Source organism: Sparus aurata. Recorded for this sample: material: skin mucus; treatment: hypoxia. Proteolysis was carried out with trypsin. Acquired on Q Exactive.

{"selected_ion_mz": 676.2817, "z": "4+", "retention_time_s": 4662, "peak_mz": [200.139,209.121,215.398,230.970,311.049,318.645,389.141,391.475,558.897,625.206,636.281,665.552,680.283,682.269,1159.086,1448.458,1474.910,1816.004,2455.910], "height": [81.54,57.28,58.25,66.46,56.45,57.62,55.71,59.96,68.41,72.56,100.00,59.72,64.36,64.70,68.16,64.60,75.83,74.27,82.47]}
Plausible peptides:
- EDC[Carbamidomethyl]THINFRGEYWNDEPC[Carbamidomethyl]TMK (60%)
Peak labels:
636.281  y5
318.645  y5++
680.283  b11++
625.206  b5-H2O